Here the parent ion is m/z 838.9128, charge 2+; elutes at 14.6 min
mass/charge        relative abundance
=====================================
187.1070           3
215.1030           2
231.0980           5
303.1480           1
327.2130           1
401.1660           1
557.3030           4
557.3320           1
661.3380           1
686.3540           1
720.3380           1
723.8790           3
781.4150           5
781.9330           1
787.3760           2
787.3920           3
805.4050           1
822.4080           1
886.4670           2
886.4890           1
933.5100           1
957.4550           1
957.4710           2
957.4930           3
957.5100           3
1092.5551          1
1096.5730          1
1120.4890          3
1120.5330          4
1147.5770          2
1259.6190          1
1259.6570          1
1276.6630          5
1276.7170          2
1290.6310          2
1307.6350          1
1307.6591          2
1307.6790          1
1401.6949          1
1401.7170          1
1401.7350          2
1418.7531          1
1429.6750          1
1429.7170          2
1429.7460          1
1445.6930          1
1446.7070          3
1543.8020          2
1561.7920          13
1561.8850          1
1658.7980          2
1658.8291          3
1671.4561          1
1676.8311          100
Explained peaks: 1676.8311: precursor | 1561.7920: y14 | 781.4150: y14++ | 1276.6630: y11 | 231.0980: y2 | 1120.5330: b10 | 557.3030: y5 | 1446.7070: b13 | 957.4930: y9 | 187.1070: a2 | 723.8790: b13++ | 787.3920: y7 | 1429.7170: b13-NH3 | 886.4670: y8 | 215.1030: b2 | 1543.8020: b14 | 1290.6310: b12 | 1096.5730: y10-NH3 | 1259.6190: y11-NH3 | 720.3380: b6 | 1445.6930: y13-NH3 | 327.2130: internal RAV | 686.3540: y6 | 401.1660: b4
Peptide call: DVGEYRAVTELGRPD - 0.99
Elemental formula: C71H113N21O26
Theoretical neutral mass: 1675.8166 Da
Precursor mass error: -3.3 ppm
Intensity explained: 79%
Cleavages seen: 11 of 14
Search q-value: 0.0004
Taxon: Homo sapiens
Precursor neutral mass: 1675.811 Da
Residues whose order the peaks leave open: G3-E4, Y5-R6, L11-G12

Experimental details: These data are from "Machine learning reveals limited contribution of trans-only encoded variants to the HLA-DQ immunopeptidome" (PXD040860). Sample source (organism): Homo sapiens. Recorded for this sample: run type: fraction series; strain: IHW09090; material: HLA-homozygous B lymphoblastoid cells; medium: RPMI with 15% fetal bovine serum and sodium pyruvate; extract: HLA-DQ-bound peptides (SPVL3 antibody affinity eluate); fraction: RP-HPLC fraction 20. The peptides under study were measured in the absence of a protease digestion step. Acquisition was done on TripleTOF 5600.